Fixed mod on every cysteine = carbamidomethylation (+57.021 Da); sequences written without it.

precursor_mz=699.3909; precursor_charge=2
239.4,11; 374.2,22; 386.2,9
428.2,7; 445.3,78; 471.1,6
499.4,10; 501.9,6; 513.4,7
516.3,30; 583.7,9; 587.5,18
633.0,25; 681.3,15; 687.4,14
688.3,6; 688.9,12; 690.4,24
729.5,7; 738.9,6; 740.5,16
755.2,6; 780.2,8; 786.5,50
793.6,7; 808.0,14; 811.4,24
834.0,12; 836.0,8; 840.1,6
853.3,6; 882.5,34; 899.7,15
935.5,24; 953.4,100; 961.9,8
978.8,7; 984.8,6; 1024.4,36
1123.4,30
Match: DGAAALLGAAAAAVQK, 99%
PTMs: none | Precursor error: -0.1 ppm | Explained intensity: 74% | Bonds covered: 10 of 15 | Residues the ladder does not order: D1-A5, Q15-K16
Peak labels: 374.2: y3; 386.2: b5; 428.2: y4-NH3; 445.3: y4; 471.1: a6; 499.4: b6; 516.3: y5; 587.5: y6; 690.4: p-H2O 2+; 729.5: y8; 740.5: b9; 786.5: y9; 793.6: b10-H2O; 811.4: b10; 882.5: b11; 899.7: y10; 935.5: b12-H2O; 953.4: b12; 1024.4: b13; 1123.4: b14

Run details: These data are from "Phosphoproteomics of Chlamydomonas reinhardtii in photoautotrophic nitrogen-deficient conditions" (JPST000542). Peptides were produced with trypsin as the protease. Data were collected on LTQ Orbitrap. MS2 resolution: low (0.5 m/z tolerance).